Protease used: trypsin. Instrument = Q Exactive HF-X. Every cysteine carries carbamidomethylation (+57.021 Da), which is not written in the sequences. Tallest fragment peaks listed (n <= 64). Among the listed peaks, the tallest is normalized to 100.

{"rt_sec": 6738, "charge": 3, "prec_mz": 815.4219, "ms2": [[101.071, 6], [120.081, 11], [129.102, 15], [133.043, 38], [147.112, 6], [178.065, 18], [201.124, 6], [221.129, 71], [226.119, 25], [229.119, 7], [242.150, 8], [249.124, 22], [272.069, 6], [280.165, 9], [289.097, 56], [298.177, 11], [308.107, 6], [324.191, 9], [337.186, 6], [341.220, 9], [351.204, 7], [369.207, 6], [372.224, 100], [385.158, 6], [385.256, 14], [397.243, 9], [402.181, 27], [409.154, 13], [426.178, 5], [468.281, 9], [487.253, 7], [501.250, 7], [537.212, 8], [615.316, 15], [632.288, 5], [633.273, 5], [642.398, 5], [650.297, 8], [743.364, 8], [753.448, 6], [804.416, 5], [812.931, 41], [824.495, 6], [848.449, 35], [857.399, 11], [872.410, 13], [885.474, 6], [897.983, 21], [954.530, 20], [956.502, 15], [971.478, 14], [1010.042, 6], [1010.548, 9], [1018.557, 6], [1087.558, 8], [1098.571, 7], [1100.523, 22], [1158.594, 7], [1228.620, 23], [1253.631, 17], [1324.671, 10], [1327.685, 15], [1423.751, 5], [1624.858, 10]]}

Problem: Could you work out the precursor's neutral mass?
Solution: From (m/z − 1.00728) × 3 we get 2443.244 Da.

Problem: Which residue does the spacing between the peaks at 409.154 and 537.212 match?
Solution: The gap comes to 128.058. The residue that fits is glutamine (Q), residue mass 128.059.

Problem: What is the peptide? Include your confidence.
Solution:
1. TFCQLVAPTVVKEVEQGADPQK (prob. 0.99)

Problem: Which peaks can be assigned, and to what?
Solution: 372.224: y3, 221.129: a2, 289.097: internal CQ, 812.931: y15 2+, 133.043: immonium C(cam), 848.449: y16 2+, 402.181: internal CQL, 226.119: internal PQ, 1228.620: y11, 249.124: b2, 1100.523: y10, 897.983: y17 2+, 954.530: y18 2+, 129.102: y1-H2O, 1327.685: y12, 971.478: y9, 409.154: b3, 872.410: y8, 120.081: immonium F, 298.177: internal PTV, 1624.858: y15, 341.220: internal QLV, 1010.548: y19-NH3 2+ M+1, 280.165: internal PTV-H2O, 397.243: internal PTVV, 743.364: y7, 650.297: b5, 537.212: b4, 242.150: internal QL, 501.250: internal CQLV, 487.253: y4, 1098.571: y20 2+, 229.119: internal EV, 201.124: internal TV, 1010.042: y19-NH3 2+, 308.107: internal FC, 1018.557: y19 2+, 147.112: y1, 101.071: immonium Q, 804.416: y15-NH3 2+, 632.288: b5-H2O, 633.273: b5-NH3

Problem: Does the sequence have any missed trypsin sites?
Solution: 1 missed: after K12.